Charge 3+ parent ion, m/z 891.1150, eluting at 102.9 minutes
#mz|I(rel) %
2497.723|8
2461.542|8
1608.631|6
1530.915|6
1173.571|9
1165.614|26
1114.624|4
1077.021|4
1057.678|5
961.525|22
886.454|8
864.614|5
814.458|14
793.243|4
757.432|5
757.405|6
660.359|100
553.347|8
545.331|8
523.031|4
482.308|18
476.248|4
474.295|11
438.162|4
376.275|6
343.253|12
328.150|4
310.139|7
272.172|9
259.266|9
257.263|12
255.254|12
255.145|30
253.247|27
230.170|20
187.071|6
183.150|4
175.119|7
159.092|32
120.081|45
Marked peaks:
- 175.119: y_1
- 272.172: y_2
- 482.308: y_4
- 553.347: y_5
- 757.432: y_7
- 814.458: y_8
- 961.525: y_9
- 1165.614: y_11
- 343.253: b_1
- 474.295: b_2
- 545.331: b_3
- 660.359: b_4
- 757.405: b_5
- 886.454: b_6
- 1173.571: b_9
- 255.145: y_2-NH3
- 187.071: int(AD)
- 310.139: int(PET-H2O)
- 328.150: int(PET)
- 120.081: imm(F)
- 159.092: imm(W)
- 230.170: whole tag
Rank 1: [+229.1629]-LMADPETGEFWGFFGGFAPLPR (confidence 99%)
Mods: a TMT 6/10/11-plex tag on the N-terminus | Monoisotopic mass: 2670.3144 Da | Matched intensity: 75% | Bond coverage: 15 of 21 | From protein: Villin-4 (KIW84_014048, A0A9D5GYM0) | Protein positions: 218-239

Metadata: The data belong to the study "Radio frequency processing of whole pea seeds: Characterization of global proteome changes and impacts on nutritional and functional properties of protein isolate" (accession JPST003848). The biological source of the sample is Lathyrus oleraceus subsp. oleraceus. Recorded for this sample: material: seed protein isolate. Digested with trypsin. Source instrument: Q Exactive.